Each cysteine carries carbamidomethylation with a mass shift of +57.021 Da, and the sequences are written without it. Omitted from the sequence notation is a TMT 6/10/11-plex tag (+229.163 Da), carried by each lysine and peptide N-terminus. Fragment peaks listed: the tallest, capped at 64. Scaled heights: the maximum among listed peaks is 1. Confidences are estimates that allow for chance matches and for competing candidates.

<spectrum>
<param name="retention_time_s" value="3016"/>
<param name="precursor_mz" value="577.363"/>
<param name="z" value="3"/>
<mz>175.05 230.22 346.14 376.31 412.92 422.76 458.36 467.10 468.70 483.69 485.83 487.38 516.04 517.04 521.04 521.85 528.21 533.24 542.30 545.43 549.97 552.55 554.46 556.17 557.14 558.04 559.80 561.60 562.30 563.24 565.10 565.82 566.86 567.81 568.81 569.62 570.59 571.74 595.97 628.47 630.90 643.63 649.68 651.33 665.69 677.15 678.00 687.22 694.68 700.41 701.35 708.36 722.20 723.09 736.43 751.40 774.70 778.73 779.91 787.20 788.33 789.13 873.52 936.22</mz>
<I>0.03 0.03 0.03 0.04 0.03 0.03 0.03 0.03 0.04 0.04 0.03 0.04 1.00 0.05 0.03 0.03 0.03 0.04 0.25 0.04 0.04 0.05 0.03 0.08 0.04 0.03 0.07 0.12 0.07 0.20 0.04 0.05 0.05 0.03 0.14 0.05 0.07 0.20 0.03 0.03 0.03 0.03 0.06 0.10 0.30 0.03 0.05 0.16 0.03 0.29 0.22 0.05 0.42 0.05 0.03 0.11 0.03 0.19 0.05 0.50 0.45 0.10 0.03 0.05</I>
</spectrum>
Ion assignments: 175.05 -> y1, 651.33 -> y9 2+, 487.38 -> b3, 458.36 -> b5 2+, 516.04 -> b6 2+, 665.69 -> b8 2+, 722.20 -> b9 2+, 778.73 -> b10 2+, 563.24 -> b7-H2O 2+, 700.41 -> y5 or y10 2+, 571.74 -> parent-H2O 3+
Candidates, best first:
- TVGKADIWLIR [98%]
Modified residues: only the fixed ones | Chemical formula: C75[13C]8H138N18[15N]2O19 | Monoisotopic mass: 1729.0656 Da | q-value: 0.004 | Neutral mass: 1729.067 Da

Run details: Taxon: Mus musculus. Conditions of this sample: material: liver; strain: Collaborative Cross inbred strains (mixed); mixed: 10 Collaborative Cross mice of both sexes plus pooled reference channel. Enzyme: trypsin. Spectra from Orbitrap Fusion Lumos, fragmentation method CID. The fragment scans are low resolution (about ±0.5 m/z).